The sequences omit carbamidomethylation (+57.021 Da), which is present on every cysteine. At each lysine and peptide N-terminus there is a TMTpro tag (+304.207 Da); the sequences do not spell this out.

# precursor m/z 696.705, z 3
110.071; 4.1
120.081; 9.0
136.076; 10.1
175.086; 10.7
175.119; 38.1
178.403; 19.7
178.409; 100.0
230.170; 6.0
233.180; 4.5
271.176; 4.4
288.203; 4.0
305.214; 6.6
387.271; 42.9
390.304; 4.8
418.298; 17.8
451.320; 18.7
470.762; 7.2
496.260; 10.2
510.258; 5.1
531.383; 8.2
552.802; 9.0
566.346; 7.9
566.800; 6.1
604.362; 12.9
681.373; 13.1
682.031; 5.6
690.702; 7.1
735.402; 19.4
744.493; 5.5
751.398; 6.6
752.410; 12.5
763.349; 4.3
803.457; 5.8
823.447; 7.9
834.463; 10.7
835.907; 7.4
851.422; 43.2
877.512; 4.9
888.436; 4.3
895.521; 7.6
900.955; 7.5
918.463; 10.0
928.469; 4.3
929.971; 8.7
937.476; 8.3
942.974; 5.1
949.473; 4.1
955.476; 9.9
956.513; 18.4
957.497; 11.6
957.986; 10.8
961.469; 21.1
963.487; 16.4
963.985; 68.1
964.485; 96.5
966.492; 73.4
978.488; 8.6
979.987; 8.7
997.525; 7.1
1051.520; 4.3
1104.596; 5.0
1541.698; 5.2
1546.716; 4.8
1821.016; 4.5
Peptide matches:
1. ISQSNYIPTQQDVLR and a sodium ion in place of a proton (+21.982 Da), position not fixed by the fragments | 90%
Neutral mass: 2087.093 Da
What each peak is: y1 at 175.119, y2 at 288.203, y3 at 387.271, y8 at 978.488, y14^2+ at 835.907, b1 at 418.298, b5 at 834.463, b6 at 997.525, y2-NH3 at 271.176, y8-NH3 at 961.469, a1 at 390.304, precursor-H2O^3+ at 690.702, Imm-Y at 136.076, whole tag at 305.214

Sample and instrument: The sample is from Homo sapiens. Peptides were generated by digestion with trypsin. Spectra were acquired by HCD fragmentation; the instrument was Orbitrap Fusion Lumos.